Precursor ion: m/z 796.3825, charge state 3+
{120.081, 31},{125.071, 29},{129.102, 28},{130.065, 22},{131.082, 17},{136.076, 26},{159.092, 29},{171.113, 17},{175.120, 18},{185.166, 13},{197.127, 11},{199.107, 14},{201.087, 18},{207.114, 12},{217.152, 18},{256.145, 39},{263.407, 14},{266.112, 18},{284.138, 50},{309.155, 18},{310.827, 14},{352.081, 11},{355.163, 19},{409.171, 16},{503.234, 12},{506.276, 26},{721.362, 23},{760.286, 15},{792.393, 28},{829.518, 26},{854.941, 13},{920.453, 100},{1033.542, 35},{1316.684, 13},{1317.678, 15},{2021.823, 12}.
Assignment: SADGSNNNPTLPWLGAANTPYAR - 90%
Mods: none
Molecular formula: C103H155N31O35
Theoretical neutral mass: 2386.1302 Da
Mass error: -1.9 ppm
Share of listed intensity explained: 57%
Observed mass: 2386.126 Da
Fragment ions: 175.12 is y1 +R, 506.28 is y4 +PYA, 721.36 is y6 +NT, 792.39 is y7 +A, 920.45 is y9 +GA, 1033.54 is y10 +L, 1316.68 is y12 +PW, 760.29 is b8, 131.08 is a2, 171.11 is internal LG, 199.11 is internal PT, 256.15 is internal PW-CO, 284.14 is internal PW, 136.08 is imm(Y), 159.09 is imm(W), 1317.68 is y12 iso1

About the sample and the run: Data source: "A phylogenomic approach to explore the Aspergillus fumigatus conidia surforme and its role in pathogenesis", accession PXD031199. Conditions of this sample: material: conidial surface peptides (trypsin shaving); medium: potato dextrose agar. The digest was prepared with trypsin. The spectra were recorded on Q Exactive HF.